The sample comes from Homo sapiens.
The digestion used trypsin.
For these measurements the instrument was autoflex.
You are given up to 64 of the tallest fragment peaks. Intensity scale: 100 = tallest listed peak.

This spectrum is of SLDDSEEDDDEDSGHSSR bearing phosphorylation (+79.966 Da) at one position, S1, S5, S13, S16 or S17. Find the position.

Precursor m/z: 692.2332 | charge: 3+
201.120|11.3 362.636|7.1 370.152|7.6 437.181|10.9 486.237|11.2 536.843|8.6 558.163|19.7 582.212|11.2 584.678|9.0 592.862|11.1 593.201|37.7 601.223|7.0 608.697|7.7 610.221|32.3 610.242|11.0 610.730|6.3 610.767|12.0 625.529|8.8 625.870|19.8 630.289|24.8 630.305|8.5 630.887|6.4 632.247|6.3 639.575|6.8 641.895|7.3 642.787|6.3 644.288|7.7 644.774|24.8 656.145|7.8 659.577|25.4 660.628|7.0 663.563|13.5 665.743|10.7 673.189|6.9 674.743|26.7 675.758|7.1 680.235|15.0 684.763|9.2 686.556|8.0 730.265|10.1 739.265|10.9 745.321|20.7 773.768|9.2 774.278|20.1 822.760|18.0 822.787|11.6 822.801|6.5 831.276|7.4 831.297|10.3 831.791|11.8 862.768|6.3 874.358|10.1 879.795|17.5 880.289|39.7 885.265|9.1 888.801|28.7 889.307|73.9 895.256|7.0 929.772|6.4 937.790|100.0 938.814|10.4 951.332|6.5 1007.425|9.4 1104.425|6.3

The residue carrying it is S5: SLDDS(ph)EEDDDEDSGHSSR. There is a fit between y14^2 at 822.760, y15^2 at 880.289 and y16^2 at 937.790 and S5, and none between y14^2 at 822.760, y15^2 at 880.289 and y16^2 at 937.790 and S1. S5, not S13, is consistent with y11^2 at 610.221, y6 at 630.289 and y12^2 at 674.743. The modification must be on S5, not on S16, to fit y11^2 at 610.221, y6 at 630.289 and y12^2 at 674.743.

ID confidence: 0.99
Marked peaks: 486.237 y4 | 630.289 y6 | 745.321 y7 | 874.358 y8 | 1104.425 y10 | 610.221 y11^2 | 674.743 y12^2 | 739.265 y13^2 | 822.760 y14^2 | 880.289 y15^2 | 937.790 y16^2 | 625.529 y16^3 | 201.120 b2 | 601.223 y11-H2O^2 | 665.743 y12-H2O^2 | 730.265 y13-H2O^2 | 773.768 y14-H3PO4^2 | 831.297 y15-H3PO4^2 | 888.801 y16-H3PO4^2 | 659.577 precursor-H3PO4^3 | 686.556 precursor-NH3^3